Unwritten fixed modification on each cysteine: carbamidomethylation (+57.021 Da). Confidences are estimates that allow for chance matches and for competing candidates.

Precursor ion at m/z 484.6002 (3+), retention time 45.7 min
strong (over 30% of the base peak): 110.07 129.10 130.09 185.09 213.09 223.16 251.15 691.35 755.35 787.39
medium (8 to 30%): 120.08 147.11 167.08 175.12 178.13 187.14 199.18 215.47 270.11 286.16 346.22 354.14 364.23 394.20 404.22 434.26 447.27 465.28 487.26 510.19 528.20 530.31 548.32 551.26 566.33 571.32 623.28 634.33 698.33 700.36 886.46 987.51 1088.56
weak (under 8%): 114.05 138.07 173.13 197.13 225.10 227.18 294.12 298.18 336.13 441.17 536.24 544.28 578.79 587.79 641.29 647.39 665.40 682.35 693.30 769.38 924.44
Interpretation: HIITTVSEHSSIK (prob. 99%)
Mods: none
Precursor error: +0.5 ppm
Explained intensity: 55%
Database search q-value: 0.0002
Protein match: cysteine desulfurase (NAMH_0812, B9L9A7)
Neutral mass: 1450.779 Da
Annotation:
ion	m/z
Imm-H	110.07
y1-H2O	129.10
y1-NH3	130.09
y1	147.11
internal-II-CO	199.18
a2	223.16
internal-HS	225.10
internal-II	227.18
b2	251.15
y5(2+)	286.16
internal-SEH-H2O	336.13
b3-H2O	346.22
internal-SEH	354.14
b3	364.23
y7(2+)	394.20
y4	434.26
internal-SEHS	441.17
b4-H2O	447.27
b4	465.28
b10-H2O(2+)	544.28
b5-H2O	548.32
b5	566.33
y5	571.32
b11-H2O(2+)	587.79
b6-H2O	647.39
b6	665.40
y6-H2O	682.35
y6	700.36
y7-H2O	769.38
y7	787.39
y8	886.46
y9	987.51
y10	1088.56

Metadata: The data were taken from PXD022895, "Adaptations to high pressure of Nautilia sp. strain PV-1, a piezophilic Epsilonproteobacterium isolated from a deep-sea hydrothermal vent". The biological source of the sample is Nautilia sp. PV-1. Sample conditions: strain: PV-1; material: cells; genome: NZ_CP026530. Protease: trypsin. Measured on Q Exactive HF.